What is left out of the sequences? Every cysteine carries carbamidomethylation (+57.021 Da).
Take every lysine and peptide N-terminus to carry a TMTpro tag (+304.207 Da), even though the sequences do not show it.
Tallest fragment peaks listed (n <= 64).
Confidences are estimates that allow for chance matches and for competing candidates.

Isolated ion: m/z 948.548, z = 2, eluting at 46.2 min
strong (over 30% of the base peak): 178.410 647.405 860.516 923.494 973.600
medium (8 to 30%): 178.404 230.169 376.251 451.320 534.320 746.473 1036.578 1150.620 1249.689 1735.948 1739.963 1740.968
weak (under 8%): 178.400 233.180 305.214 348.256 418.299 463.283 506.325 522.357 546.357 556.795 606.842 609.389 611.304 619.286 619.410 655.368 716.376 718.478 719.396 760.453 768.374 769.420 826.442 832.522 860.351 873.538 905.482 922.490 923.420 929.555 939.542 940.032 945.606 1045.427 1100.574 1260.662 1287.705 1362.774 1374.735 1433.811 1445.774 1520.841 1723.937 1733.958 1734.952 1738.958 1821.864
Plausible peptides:
  ASAIVNLPGCSAK [firm, 99%]
Mods: only the fixed ones
Bond coverage: 12 of 12
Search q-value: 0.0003
Source protein: Coatomer subunit gamma-1 (COPG1, Q9Y678)
Taxon: Homo sapiens
Interpreted peaks:
- tag ion, 305.214
- a1, 348.256
- b1, 376.251
- y1, 451.320
- b2, 463.283
- a3, 506.325
- y2, 522.357
- b3, 534.320
- y3, 609.389
- a4, 619.410
- b4, 647.405
- a5, 718.478
- b5, 746.473
- y4, 769.420
- y5, 826.442
- a6, 832.522
- b6, 860.516
- y6-H2O, 905.482
- y6, 923.494
- parent-H2O^2, 939.542
- parent-NH3^2, 940.032
- a7, 945.606
- b7, 973.600
- y7, 1036.578
- y8, 1150.620
- y9, 1249.689
- b10, 1287.705
- y10, 1362.774
- b11, 1374.735
- y11, 1433.811
- b12, 1445.774
- y12, 1520.841

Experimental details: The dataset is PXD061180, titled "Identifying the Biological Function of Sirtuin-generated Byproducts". Organism of origin: Homo sapiens. Experimental condition: strain: HCT116; material: cell lysate; extract: soluble fraction after 48-58 °C heat gradient; multiplexed treatments: water control, O-acetyl-ADP-ribose, ADP-ribose, nicotinamide, NAD, AMP (1 mM each). Peptides were produced with trypsin as the protease. Instrument = Orbitrap Fusion Lumos; fragmentation = HCD.